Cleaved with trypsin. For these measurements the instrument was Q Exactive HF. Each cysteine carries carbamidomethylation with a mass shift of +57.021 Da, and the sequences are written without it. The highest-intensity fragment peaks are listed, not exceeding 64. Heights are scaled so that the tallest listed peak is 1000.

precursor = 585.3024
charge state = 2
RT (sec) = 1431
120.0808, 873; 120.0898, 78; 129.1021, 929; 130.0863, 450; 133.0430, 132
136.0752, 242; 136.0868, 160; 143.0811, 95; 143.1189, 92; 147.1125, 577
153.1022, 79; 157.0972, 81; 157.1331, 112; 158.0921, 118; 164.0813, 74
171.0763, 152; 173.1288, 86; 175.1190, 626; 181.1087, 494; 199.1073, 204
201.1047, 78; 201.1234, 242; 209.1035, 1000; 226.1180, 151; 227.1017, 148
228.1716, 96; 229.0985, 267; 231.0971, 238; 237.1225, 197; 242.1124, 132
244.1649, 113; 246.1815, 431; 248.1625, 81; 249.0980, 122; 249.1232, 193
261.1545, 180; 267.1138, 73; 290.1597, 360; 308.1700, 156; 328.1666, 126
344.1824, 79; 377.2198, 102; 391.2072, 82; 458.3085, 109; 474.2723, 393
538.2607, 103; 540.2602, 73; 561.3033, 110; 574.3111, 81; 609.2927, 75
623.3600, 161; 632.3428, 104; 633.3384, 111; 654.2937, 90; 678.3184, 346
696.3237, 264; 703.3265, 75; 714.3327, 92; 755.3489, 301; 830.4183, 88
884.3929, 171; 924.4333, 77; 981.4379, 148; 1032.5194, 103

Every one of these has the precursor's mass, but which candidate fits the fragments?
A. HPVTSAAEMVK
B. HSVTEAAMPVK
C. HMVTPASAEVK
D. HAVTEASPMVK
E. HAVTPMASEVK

D, namely HAVTEASPMVK. Matched b and y ion counts: 5 for A, 6 for B, 4 for C, 13 for D and 6 for E.

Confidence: 99%
Peak identities:
  147.11 y(1)
  246.18 y(2)
  377.22 y(3)
  474.27 y(4)
  561.30 y(5)
  632.34 y(6)
  1032.52 y(10)
  209.10 b(2)
  308.17 b(3)
  538.26 b(5)
  609.29 b(6)
  696.32 b(7)
  924.43 b(9)
  129.10 y(1)-H2O
  130.09 y(1)-NH3
  228.17 y(2)-H2O
  290.16 b(3)-H2O
  391.21 b(4)-H2O
  678.32 b(7)-H2O
  181.11 a(2)
  328.17 int. PMV